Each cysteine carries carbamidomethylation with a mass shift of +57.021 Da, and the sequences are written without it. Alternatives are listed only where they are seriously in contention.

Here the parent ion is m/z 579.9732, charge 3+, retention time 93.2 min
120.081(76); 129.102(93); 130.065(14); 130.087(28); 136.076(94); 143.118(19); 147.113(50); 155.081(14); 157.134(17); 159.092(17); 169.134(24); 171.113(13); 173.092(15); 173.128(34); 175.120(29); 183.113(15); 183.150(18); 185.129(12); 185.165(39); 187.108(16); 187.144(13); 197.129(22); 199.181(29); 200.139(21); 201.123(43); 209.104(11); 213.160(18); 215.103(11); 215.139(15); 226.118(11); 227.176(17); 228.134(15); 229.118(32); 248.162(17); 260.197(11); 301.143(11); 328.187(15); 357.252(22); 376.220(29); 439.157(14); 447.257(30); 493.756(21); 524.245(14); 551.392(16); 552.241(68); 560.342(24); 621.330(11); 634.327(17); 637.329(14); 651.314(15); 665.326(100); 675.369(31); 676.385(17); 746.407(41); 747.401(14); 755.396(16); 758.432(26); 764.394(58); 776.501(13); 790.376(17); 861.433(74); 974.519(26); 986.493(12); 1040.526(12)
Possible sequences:
1. AHDDLIVLDADLAGATK: confident, 99%
Mods: none | Molecular formula: C75H124N20O27 | Calculated monoisotopic mass: 1736.8945 Da | Precursor error: +1.9 ppm | Backbone bonds with an ion: 13 of 16 | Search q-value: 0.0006 | Precursor neutral mass: 1736.898 Da | Residues whose order the peaks leave open: A1-H2, G14-A15
Peaks accounted for: 129.102: y1-18 | 130.087: y1-17 | 147.113: y1 | 209.104: b2 | 248.162: y2 | 328.187: int VLD | 376.220: y4 | 439.157: b4 | 447.257: y5 | 524.245: a5 | 552.241: b5 | 560.342: y6 | 637.329: b12-18^2 | 665.326: b6 | 675.369: y7 | 746.407: y8 | 764.394: b7 | 861.433: y9 | 974.519: y10

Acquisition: Proteolysis: trypsin.